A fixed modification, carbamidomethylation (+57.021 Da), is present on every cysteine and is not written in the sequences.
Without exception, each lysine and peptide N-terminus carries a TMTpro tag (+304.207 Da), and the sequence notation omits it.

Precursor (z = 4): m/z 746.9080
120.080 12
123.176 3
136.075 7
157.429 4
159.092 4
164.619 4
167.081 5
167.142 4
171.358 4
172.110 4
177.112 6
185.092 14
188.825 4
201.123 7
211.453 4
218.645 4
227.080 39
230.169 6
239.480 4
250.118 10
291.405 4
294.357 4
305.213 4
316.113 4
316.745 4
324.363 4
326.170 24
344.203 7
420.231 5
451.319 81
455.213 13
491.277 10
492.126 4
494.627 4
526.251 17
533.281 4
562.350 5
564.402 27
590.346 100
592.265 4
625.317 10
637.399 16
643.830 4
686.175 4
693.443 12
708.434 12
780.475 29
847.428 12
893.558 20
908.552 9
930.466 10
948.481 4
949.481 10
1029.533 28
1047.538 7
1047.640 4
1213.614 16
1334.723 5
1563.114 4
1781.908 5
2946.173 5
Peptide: GEVPCTVTTAFPLDEAVLSELK
Certainty: strong, 90%
Modifications: only the fixed ones
Chemical formula: C121[13C]14H220N26[15N]4O42S
Error: -1.5 ppm
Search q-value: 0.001
Precursor neutral mass: 2983.603 Da
Fragment matches:
120.080	F immonium
201.123	int. TV
305.213	whole tag
316.113	int. DEA
326.170	int. EVP
451.319	y1
455.213	int. PLDE
491.277	b2
526.251	int. PLDEA
562.350	a3
564.402	y2
590.346	b3
625.317	int. PLDEAV
693.443	y3
780.475	y4
847.428	b5
893.558	y5
930.466	b6-H2O
948.481	b6
1029.533	b7-H2O
1047.538	b7

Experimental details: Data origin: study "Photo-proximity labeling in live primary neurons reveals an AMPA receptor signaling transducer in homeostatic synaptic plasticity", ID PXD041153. The sample was prepared from Rattus norvegicus. Sample details: material: primary neurons. Proteins were cut into peptides with trypsin. Run on Orbitrap Exploris 480. Charge deconvolution was applied to those fragments whose charge was readable.